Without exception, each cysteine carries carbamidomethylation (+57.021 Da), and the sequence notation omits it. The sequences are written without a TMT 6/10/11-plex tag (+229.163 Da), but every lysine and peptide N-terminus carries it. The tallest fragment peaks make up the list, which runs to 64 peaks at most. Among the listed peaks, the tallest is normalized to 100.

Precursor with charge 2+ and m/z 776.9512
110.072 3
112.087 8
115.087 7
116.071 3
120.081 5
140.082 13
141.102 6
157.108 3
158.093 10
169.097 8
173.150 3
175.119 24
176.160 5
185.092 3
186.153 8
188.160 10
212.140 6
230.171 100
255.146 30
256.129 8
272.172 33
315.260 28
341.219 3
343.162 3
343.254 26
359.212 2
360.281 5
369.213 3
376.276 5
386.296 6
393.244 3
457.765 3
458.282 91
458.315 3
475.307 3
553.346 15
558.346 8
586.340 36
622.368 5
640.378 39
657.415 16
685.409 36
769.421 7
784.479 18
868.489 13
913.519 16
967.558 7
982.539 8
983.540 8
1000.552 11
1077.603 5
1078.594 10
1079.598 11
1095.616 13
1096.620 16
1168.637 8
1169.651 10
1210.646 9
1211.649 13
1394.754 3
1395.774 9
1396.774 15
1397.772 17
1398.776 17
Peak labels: {"Imm-R-NH3": 112.087, "int PA-CO": 141.102, "y1-H2O": 157.108, "y1-NH3": 158.093, "int PA": 169.097, "y1": 175.119, "int SP": 185.092, "whole tag": 230.171, "y2-NH3": 255.146, "int SPA": 256.129, "y2": 272.172, "a1": 315.260, "int DQV": 343.162, "b1": 343.254, "int SPAI": 369.213, "b2": 458.282, "y5": 553.346, "a3": 558.346, "b3": 586.340, "y6-H2O": 622.368, "y6": 640.378, "a4": 657.415, "b4": 685.409, "y7": 769.421, "b5": 784.479, "y8": 868.489, "b6": 913.519, "y9": 967.558, "b7-H2O": 982.539, "b7-H2O isotope": 983.540, "b7": 1000.552, "y10-H2O": 1077.603, "y10-NH3": 1078.594, "b8-H2O": 1079.598, "y10": 1095.616, "y10 isotope": 1096.620, "b9": 1168.637, "b9 isotope": 1169.651, "y11": 1210.646}
Suggested sequence: LDQVVESPAIPR 99%
Modified residues: only the fixed ones; Theoretical neutral mass: 1551.8823 Da; Precursor mass error: +3.5 ppm; Matched intensity: 81%; Cleavages seen: 10 of 11; Species: Mus musculus; Observed mass: 1551.888 Da; Order not shown by the fragments: P8-A9

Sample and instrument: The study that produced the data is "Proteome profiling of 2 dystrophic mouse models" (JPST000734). Taxon: Mus musculus. The sample: strain: C57BL/6 background; material: tibialis anterior muscle; health: mixed: healthy and Duchenne muscular dystrophy models; time: 80 weeks of age; multiplexed genotypes: wild type, mdx, mdx52 (3 mice each); fraction: IEF fraction 34. The proteins had been digested by trypsin. For these measurements the instrument was Q Exactive and fragmentation was done by HCD.